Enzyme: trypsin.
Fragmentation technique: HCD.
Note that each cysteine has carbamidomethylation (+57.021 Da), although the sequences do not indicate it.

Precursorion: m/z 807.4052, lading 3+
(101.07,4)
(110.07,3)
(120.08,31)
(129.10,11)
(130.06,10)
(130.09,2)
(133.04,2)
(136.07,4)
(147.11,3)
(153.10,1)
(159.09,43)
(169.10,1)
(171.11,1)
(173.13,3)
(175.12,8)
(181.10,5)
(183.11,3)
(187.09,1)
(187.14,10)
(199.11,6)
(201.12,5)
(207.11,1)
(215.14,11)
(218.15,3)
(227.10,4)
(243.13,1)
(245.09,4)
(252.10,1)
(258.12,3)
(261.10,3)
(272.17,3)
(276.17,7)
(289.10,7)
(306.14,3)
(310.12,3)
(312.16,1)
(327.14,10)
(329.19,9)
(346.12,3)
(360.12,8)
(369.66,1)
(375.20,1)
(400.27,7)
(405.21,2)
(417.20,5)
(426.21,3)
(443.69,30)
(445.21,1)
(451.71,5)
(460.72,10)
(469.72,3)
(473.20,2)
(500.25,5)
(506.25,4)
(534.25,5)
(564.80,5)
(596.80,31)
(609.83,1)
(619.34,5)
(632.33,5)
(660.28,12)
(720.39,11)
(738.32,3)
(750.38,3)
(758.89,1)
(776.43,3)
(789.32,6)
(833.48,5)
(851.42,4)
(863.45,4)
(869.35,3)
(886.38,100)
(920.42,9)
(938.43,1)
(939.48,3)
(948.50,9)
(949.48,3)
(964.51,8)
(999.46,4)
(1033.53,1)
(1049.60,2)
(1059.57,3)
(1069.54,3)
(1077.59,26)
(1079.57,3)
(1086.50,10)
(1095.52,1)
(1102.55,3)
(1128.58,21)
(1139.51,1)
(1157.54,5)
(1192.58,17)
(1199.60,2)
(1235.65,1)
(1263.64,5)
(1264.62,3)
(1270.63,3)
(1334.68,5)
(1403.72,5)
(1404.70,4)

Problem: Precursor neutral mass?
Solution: In daltons, 2419.194, from (m/z − 1.00728) × 3.

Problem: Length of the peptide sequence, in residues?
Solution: 22 residues.

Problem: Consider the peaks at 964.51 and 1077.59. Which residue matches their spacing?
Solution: Observed 113.08, residue mass 113.08, matched to leucine or isoleucine (L/I).

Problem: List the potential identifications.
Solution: TLSPVHTDLLWASLPECGNPGR
Confidence in the match: 99%
Close rivals: n/a

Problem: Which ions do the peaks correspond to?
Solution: immonium H (110.07), immonium C(cam) (133.04), immonium W (159.09), LS-CO internal (173.13), y1 (175.12), LS-H2O internal (183.11), a2 (187.14), PE-CO internal (199.11), LS internal (201.12), b2 (215.14), PE internal (227.10), WA internal (258.12), y3-NH3 (312.16), y3 (329.19), y4-NH3 (426.21), y8^2 (443.69), y5 (500.25), y6 (660.28), y7 (789.32), b8 (851.42), y8-NH3 (869.35), y8 (886.38), b9 (964.51), y9 (999.46), a10 (1049.60), b10 (1077.59), y10 (1086.50), y11-H2O (1139.51), y11 (1157.54), b13-H2O (1403.72)

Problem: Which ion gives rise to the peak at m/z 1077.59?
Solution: The peak at m/z 1077.59 comes from b10, that is, the first 10 residues (TLSPVHTDLL), charge 1+.

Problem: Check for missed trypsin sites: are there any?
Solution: No missed sites.

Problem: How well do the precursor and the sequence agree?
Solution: That is an error of -0.7 ppm, since the calculated m/z is 807.4058.

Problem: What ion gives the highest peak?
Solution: Identity of m/z 886.38: y8 - the last 8 residues (PECGNPGR), charge 1+.